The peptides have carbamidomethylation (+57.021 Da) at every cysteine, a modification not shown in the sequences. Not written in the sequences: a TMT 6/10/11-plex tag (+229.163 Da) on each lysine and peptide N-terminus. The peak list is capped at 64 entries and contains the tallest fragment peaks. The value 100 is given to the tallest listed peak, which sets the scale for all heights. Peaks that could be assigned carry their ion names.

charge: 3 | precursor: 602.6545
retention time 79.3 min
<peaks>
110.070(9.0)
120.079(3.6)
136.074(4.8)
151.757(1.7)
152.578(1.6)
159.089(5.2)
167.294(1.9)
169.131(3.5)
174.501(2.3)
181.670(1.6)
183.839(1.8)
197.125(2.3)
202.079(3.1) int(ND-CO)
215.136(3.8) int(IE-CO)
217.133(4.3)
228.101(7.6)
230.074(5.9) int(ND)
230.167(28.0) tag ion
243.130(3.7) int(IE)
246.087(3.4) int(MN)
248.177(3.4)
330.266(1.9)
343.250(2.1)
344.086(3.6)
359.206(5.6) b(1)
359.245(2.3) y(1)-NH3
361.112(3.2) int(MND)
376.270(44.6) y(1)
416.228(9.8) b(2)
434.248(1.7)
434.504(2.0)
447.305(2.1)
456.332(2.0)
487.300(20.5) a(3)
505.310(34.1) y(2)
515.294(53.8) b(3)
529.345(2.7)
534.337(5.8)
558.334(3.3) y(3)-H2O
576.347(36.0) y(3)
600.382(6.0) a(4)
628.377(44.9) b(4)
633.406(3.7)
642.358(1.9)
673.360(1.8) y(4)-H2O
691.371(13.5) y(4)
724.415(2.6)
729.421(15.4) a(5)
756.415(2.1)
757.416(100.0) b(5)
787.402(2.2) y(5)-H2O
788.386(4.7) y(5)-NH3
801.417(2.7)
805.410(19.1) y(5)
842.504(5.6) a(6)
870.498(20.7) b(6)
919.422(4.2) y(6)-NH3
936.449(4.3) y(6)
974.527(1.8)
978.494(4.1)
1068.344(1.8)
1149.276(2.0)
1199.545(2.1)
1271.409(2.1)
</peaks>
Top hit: EGVIELMNDAEK (0.99)
Mass error: -12.7 ppm
Share of listed intensity explained: 83%
Bonds covered: 11 of 11
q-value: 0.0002
Taxon: Mus musculus
Order taken from the database: none

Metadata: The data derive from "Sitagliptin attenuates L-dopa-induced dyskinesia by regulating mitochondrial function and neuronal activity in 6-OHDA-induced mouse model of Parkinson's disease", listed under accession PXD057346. Sampled organism(s): Mus musculus. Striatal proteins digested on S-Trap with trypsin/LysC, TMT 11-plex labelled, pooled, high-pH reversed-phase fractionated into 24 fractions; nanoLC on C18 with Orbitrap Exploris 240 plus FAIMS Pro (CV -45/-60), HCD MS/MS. Recorded for this sample: run type: fraction series; material: striatum; mixed conditions: vehicle + L-dopa and sitagliptin + L-dopa; fraction: fraction 09. Proteins were proteolysed with trypsin. Run on Orbitrap Exploris 240, fragmented with HCD.